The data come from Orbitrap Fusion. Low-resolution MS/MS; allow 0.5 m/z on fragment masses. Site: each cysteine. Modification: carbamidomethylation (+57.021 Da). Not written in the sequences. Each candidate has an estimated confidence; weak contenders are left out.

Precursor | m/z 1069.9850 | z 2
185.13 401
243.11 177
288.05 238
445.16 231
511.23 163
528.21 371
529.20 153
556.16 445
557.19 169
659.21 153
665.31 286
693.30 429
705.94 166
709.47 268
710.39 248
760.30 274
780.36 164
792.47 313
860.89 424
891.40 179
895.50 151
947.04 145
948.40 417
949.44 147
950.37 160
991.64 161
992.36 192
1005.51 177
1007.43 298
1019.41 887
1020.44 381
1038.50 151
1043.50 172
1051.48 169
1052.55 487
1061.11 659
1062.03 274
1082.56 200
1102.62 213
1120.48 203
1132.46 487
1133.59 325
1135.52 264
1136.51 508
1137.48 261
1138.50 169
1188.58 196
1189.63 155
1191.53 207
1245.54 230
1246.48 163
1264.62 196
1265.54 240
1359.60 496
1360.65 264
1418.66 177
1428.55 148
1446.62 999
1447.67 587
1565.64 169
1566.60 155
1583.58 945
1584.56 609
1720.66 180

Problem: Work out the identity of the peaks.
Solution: y1 185.13; y5 659.21; y6 760.30; y7 891.40; y8 948.40; y9 1019.41; y10 1132.46; y11 1245.54; y12 1359.60; y13 1446.62; y14 1583.58; y14^2 792.47; y15 1720.66; y15^2 860.89; b3 288.05; b5 556.16; b6 693.30; b7 780.36; b9 1007.43; b10 1120.48; b11 1191.53; y13-18 1428.55; y14-18 1565.64; a5 528.21; a6 665.31; prec-18^2 1061.11; b5 13C 557.19; y8 13C 949.44; y9 13C 1020.44; y10 13C 1133.59; y11 13C 1246.48; y12 13C 1360.65; y13 13C 1447.67; y14-18 13C 1566.60; y14 13C 1584.56

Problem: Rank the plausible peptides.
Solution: GVMMHHSNLIAGMTGQCER[Label:13C(6)15N(4)] - confident, 99%

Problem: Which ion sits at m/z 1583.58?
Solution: For m/z 1583.58, the assignment is y14: the last 14 residues (HSNLIAGMTGQCER), charge 1+.

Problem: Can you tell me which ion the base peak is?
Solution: m/z: 1446.62 | Ion: y13 | Description: the last 13 residues (SNLIAGMTGQCER), charge 1+

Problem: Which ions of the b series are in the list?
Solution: b3, b5, b6, b7, b9, b10 and b11.

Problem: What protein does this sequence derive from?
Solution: Long-chain-fatty-acid--CoA ligase 4 (ACSL4, O60488), residues 287 to 305.